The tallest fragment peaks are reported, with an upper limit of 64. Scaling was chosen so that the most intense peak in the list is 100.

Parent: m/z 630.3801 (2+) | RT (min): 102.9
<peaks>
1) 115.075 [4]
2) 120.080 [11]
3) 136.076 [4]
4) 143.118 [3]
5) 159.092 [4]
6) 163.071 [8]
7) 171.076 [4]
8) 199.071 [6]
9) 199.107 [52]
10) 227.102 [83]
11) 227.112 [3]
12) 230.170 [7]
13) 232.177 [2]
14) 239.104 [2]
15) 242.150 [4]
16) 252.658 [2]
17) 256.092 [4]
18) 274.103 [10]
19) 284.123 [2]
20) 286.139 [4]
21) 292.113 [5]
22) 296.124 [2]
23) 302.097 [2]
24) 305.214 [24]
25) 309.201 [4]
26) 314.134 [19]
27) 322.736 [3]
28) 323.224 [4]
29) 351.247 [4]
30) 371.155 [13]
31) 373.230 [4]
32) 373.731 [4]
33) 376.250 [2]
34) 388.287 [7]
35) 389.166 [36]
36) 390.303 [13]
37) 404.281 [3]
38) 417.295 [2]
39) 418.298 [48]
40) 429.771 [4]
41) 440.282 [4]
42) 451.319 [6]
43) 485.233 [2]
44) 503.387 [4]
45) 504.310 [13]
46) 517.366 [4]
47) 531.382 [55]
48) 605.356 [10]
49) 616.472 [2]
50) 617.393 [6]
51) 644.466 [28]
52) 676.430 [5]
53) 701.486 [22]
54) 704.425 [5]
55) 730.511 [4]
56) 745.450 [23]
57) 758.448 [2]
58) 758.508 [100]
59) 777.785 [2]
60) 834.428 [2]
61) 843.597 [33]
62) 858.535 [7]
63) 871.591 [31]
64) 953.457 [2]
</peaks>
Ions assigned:
m/z 163.071: y2
m/z 199.107: internal-PE-CO
m/z 227.102: internal-PE
m/z 274.103: y3-H2O
m/z 292.113: y3
m/z 296.124: internal-PES-H2O
m/z 305.214: tag ion
m/z 314.134: internal-PES
m/z 371.155: y4-H2O
m/z 389.166: y4
m/z 390.303: a1
m/z 418.298: b1
m/z 503.387: a2
m/z 531.382: b2
m/z 616.472: a3
m/z 644.466: b3
m/z 701.486: b4
m/z 730.511: a5
m/z 758.508: b5
m/z 843.597: a6
m/z 871.591: b6
Putative IDs:
* [TMTpro]-LLLGGLPESG, probability 99%
Modifications: a TMTpro tag on the N-terminus
Chemical formula: C51[13C]7H99N11[15N]2O17
Theoretical neutral mass: 1258.7457 Da
Precursor mass error: -0.1 ppm
Intensity explained: 75%
From protein: Laminin subunit alpha-5 (LAMA5, O15230)
Organism: Homo sapiens
Neutral mass: 1258.746 Da
Cleavage: one end was not made by the enzyme

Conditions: Origin (species): Homo sapiens. The proteins underwent trypsin digestion. Instrument and fragmentation method: Orbitrap Exploris 480, HCD.